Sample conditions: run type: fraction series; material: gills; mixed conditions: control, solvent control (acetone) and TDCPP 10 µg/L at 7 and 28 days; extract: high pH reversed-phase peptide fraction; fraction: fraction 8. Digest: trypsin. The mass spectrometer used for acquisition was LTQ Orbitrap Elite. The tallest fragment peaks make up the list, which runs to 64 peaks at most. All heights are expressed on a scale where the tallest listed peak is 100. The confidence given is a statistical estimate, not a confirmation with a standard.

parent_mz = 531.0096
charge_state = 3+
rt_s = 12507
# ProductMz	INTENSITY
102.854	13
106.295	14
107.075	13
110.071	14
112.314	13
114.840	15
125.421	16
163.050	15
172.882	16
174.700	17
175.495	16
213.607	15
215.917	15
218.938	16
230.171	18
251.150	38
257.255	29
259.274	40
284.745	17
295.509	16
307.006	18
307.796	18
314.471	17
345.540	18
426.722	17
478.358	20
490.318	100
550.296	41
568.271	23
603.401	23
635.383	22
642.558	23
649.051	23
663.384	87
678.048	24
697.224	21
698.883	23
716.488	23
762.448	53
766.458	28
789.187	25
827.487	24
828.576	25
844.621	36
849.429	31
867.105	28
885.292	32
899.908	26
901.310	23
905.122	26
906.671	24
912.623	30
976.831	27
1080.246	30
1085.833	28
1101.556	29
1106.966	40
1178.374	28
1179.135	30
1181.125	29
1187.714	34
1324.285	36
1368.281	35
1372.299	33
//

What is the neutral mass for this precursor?
It is 1590.007 Da, since (m/z − 1.00728) × 3 gives that value.

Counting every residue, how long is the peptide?
12 residues long.

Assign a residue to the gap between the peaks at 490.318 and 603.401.
Spacing 113.083 -> leucine or isoleucine (L/I), residue mass 113.084.

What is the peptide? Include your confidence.
HLLDALVLLINK[TMT6plex]
ID confidence: near certain
Other contenders: none found

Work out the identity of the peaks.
[(110.071, "imm H"), (230.171, "intact tag"), (251.150, "b(2)"), (490.318, "y(2)"), (550.296, "b(5)"), (603.401, "y(3)"), (635.383, "a(6)"), (663.384, "b(6)"), (716.488, "y(4)"), (762.448, "b(7)")]

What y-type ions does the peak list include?
y2, y3 and y4.

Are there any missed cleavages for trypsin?
It has none.

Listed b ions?
b2, b5, b6 and b7.

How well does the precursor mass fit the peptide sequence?
The theoretical m/z is 531.0097, which gives an error of -0.1 ppm.